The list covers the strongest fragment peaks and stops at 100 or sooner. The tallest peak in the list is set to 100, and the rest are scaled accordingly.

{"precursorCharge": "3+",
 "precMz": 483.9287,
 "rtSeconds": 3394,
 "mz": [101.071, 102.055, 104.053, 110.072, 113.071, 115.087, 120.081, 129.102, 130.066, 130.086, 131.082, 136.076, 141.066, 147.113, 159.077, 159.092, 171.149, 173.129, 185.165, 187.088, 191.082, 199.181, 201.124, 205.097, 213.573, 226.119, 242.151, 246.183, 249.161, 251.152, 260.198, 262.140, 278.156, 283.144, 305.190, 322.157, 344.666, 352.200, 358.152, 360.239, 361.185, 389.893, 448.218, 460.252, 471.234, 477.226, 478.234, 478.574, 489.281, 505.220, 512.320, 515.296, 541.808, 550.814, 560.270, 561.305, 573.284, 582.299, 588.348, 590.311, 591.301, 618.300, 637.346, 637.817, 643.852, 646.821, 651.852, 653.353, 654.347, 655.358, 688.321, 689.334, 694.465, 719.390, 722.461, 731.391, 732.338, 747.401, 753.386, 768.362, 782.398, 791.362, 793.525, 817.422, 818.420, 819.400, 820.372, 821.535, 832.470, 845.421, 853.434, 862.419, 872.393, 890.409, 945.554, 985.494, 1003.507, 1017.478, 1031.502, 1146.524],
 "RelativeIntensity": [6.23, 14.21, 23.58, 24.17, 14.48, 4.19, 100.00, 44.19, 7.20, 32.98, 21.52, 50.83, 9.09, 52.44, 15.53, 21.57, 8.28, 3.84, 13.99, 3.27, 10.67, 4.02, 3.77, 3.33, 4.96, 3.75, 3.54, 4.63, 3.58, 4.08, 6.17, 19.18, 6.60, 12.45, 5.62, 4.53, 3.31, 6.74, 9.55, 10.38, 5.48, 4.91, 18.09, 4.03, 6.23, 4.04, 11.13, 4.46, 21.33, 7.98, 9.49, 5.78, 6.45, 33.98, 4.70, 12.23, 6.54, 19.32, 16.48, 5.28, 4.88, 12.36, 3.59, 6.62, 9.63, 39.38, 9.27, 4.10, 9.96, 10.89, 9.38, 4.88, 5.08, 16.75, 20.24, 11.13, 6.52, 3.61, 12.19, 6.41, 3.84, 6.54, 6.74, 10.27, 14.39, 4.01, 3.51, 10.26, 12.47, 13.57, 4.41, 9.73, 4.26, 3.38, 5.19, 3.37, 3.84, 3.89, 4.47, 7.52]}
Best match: FGYHIIMVEGRK
Assignment confidence: 0.99
Not ruled out: nothing close
Modifications: none | Formula: C67H104N18O16S | Calculated monoisotopic mass: 1448.7598 Da | Precursor error: +3.1 ppm | Bonds covered: 10 of 11 | Taxon: Mus musculus | Measured neutral mass: 1448.764 Da | Residues whose order the peaks leave open: G10-R11
Annotated peaks:
102.055: Imm-E
104.053: Imm-M
110.072: Imm-H
120.081: Imm-F
129.102: y1-H2O
130.086: y1-NH3
136.076: Imm-Y
147.113: y1
187.088: b2-H2O
205.097: b2
358.152: int GYH
360.239: y3
471.234: int GYHI
477.226: a4
489.281: y4
505.220: b4
541.808: y9²⁺
588.348: y5
590.311: a5
618.300: b5
651.852: y11²⁺
719.390: y6
731.391: b6
832.470: y7
862.419: b7
945.554: y8

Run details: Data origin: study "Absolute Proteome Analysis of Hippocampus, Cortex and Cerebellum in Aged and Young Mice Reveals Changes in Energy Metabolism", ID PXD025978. The sample derives from Mus musculus. Conditions of this sample: strain: C57BL/10J; extract: SDS lysate, MED FASP LysC and trypsin digest. Enzyme: trypsin. Note that the data were acquired on Q Exactive HF with HCD fragmentation.